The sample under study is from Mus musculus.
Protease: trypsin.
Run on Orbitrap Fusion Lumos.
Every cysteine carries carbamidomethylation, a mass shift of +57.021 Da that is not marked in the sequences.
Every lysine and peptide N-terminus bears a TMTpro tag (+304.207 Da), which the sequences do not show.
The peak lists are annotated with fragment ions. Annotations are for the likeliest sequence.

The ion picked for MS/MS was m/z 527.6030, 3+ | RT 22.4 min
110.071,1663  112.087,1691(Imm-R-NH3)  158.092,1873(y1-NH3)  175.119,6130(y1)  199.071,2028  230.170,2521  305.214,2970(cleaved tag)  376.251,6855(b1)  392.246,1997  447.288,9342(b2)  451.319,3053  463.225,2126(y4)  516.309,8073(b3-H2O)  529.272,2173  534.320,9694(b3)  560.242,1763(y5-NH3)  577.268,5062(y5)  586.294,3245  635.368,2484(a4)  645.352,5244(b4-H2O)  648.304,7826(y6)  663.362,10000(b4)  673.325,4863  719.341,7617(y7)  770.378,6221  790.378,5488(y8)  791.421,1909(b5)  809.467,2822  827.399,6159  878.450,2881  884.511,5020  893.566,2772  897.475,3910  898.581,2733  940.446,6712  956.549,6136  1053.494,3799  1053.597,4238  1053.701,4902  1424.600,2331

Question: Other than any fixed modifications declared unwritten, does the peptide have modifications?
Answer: Negative.

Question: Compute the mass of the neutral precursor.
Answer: 1579.787 Da. Working: subtract the proton mass 1.00728 from the m/z, then multiply by 3.

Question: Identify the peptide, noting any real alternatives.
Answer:
1) AASEQAAANSNSR	0.99

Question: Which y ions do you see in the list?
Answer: y1, y4, y5, y6, y7 and y8.